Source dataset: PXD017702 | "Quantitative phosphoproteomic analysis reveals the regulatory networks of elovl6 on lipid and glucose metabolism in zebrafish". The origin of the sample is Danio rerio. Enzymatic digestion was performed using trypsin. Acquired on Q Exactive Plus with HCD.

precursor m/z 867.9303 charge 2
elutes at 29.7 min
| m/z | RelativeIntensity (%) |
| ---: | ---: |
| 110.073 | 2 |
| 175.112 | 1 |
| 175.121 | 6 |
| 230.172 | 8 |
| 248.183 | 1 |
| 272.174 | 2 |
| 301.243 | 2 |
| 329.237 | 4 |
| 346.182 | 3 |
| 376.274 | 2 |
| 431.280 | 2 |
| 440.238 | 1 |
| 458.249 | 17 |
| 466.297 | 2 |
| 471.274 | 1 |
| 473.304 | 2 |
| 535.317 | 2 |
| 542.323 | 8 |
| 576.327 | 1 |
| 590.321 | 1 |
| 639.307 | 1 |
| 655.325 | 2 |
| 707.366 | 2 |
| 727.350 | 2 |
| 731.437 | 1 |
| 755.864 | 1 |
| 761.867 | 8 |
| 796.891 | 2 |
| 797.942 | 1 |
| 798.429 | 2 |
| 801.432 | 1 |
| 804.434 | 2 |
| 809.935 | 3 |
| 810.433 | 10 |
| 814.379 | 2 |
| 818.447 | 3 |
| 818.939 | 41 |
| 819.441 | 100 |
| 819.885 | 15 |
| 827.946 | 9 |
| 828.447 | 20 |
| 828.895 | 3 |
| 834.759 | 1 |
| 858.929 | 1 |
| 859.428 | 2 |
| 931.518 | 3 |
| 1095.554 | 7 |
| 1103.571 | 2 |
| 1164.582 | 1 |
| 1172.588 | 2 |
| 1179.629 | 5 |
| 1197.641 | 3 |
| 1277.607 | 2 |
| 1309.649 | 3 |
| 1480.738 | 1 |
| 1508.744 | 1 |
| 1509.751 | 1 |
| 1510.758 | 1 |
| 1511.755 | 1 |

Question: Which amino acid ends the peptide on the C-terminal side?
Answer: R, that is, arginine.

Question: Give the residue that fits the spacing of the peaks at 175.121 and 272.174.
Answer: The gap equals 97.053 and corresponds to proline (P), which has a residue mass of 97.053.

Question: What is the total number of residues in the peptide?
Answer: It has 13 residues.

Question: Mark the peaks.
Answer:
  175.121 y1
  230.172 intact tag
  272.174 y2
  440.238 y3-H2O
  458.249 y3
  473.304 b2
  542.323 b3-H3PO4
  590.321 b10-H3PO4++
  639.307 b10++
  727.350 y6
  814.379 y7
  818.939 precursor-H3PO4++
  858.929 precursor-H2O++
  1095.554 y10
  1164.582 y11-H3PO4
  1179.629 b10-H3PO4
  1277.607 b10

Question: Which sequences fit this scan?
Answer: (+229.16)-SRS(+79.97)PLASPGDWPR, probability 0.98